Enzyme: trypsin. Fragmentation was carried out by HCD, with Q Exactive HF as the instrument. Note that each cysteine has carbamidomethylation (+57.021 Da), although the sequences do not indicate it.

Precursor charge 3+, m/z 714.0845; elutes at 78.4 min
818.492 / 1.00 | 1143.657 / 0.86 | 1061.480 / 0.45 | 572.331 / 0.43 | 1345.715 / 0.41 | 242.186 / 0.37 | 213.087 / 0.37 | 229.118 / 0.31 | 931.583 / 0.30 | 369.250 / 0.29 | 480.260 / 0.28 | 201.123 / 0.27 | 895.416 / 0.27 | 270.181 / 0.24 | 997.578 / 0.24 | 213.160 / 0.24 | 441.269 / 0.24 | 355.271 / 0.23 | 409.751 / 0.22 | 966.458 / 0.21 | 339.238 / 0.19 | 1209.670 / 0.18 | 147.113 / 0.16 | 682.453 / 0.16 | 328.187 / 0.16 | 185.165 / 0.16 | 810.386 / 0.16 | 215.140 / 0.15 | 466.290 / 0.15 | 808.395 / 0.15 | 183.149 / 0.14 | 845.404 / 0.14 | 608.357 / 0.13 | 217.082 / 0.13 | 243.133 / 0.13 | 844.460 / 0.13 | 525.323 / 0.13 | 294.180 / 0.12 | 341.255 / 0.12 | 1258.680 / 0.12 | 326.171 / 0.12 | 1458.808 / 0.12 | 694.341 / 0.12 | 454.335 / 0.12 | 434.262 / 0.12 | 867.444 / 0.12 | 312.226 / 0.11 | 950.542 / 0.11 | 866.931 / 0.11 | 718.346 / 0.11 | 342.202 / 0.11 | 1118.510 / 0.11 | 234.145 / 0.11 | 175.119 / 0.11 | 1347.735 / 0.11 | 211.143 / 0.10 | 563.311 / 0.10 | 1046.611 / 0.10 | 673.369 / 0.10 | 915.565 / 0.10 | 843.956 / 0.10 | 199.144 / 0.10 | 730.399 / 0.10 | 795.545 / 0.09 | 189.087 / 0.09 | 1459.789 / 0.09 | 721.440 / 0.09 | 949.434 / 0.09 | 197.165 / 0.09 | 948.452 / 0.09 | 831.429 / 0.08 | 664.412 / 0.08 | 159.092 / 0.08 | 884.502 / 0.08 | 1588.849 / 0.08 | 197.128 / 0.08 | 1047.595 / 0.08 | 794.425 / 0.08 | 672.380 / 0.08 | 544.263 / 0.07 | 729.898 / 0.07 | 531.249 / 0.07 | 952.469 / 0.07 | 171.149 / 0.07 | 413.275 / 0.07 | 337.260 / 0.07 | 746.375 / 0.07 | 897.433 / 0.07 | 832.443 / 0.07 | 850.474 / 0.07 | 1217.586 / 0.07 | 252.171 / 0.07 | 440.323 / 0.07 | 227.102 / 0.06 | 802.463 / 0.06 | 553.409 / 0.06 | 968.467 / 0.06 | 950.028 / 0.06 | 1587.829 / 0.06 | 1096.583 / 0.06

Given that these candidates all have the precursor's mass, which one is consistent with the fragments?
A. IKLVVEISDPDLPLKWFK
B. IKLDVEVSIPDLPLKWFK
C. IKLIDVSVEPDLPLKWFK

A (IKLVVEISDPDLPLKWFK).

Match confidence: secure, 99%
Peaks accounted for: y1 = 147.113, y2 = 294.180, y3 = 480.260, y4 = 608.357, y5 = 721.440, y6 = 818.492, y6 2+ = 409.751, y7 = 931.583, y7 2+ = 466.290, y8 = 1046.611, y9 = 1143.657, y9 2+ = 572.331, y10 = 1258.680, y11 = 1345.715, y11 2+ = 673.369, y12 = 1458.808, y12 2+ = 729.898, y13 = 1587.829, y13 2+ = 794.425, y14 2+ = 843.956, y16 2+ = 950.028, b2 = 242.186, b3 = 355.271, b4 = 454.335, b5 = 553.409, b6 = 682.453, b7 = 795.545, b9 = 997.578, b11 = 1209.670, y15-H2O 2+ = 884.502, b3-H2O = 337.260, VV-CO internal = 171.149, LP-CO internal = 183.149, LV-CO internal = 185.165, VV internal = 199.144, IS internal = 201.123, LP internal = 211.143, DP internal = 213.087, LV internal = 213.160, EI-CO internal = 215.140, VE internal = 229.118, EI internal = 243.133, LVV internal = 312.226, PDL internal = 326.171, VVE internal = 328.187, PLK internal = 339.238, KLV internal = 341.255, VEI internal = 342.202, KLVV internal = 440.323, LVVE internal = 441.269, Imm-W = 159.092, y12 2+ isotope = 730.399, y14 2+ isotope = 844.460